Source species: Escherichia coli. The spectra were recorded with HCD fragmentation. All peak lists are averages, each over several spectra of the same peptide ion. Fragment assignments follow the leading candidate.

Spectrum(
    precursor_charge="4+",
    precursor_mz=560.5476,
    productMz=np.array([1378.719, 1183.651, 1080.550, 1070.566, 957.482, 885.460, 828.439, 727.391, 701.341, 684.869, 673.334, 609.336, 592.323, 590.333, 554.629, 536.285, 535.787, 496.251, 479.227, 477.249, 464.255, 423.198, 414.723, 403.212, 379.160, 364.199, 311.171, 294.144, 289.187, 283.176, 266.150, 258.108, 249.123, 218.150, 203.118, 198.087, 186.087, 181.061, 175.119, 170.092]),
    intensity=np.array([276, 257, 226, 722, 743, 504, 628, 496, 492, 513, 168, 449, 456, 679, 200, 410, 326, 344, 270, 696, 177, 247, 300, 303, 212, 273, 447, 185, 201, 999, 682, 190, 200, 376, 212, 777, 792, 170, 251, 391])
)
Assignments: 218.150 is y2, 289.187 is y3, 477.249 is y5, 590.333 is y6, 727.391 is y7, 364.199 is y7++, 828.439 is y8, 414.723 is y8++, 957.482 is y9, 1070.566 is y10, 535.787 is y10++, 1183.651 is y11, 592.323 is y11++, 684.869 is y13++, 186.087 is internal-GQ, 536.285 is y10++ iso1
Candidate: GVPSRM(+15.99)NIGQILETHLGMAAK - 0.99
Chemical formula: C95H163N29O29S2 | Theoretical neutral mass: 2238.1613 Da | Intensity explained: 48% | Cleavages seen: 10 of 20 | Source protein: DNA-directed RNA polymerase subunit beta (rpoB, P0A8V2) | Position in protein: 1102-1122